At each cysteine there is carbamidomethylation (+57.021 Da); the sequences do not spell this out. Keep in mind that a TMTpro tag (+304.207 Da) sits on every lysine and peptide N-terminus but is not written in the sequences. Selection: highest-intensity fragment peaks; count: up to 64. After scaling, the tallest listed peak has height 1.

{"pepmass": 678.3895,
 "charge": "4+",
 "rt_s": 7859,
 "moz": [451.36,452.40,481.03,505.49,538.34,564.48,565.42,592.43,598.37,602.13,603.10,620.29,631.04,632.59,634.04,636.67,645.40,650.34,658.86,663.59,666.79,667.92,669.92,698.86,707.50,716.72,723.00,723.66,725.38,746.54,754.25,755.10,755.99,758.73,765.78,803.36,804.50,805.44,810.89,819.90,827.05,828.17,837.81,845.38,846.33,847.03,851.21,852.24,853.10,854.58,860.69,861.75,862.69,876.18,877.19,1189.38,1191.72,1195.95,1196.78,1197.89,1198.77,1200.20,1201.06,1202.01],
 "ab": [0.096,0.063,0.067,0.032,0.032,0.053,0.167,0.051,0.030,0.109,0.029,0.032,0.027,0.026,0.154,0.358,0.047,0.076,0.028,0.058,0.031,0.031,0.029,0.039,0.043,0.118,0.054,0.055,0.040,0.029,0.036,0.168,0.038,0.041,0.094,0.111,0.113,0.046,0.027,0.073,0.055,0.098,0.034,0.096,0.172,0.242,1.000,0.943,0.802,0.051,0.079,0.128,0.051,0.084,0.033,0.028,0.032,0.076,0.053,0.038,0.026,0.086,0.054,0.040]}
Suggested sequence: TVSPDRLELEAAQKFLER
Probability: 0.99
Lower-ranked matches: none
Mods: only the fixed ones; Theoretical neutral mass: 2709.5311 Da; Precursor error: -0.8 ppm; Observed mass: 2709.529 Da
Annotated peaks: 592.43 b(3); 602.13 b(8) 2+; 634.04 y(8) 2+; 636.67 y(13) 3+; 716.72 b(14) 3+; 723.00 b(10) 2+; 755.10 y(10) 2+; 765.78 b(15) 3+; 803.36 b(16) 3+; 804.50 b(5); 805.44 b(5) M+1; 846.33 b(17) 3+; 876.18 y(12) 2+

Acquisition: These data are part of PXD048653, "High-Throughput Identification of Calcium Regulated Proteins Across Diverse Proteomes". The sample was sourced from Homo sapiens. Conditions of this sample: strain: HEK293T; material: cell lysate, soluble fraction after heating; treatment: thermal gradient 42-62 °C (PISA); fraction: 3. Protein cleavage by trypsin. The fragmentation method was CID, and the measurements were made on Orbitrap Eclipse. Fragment tolerance: 0.5 m/z.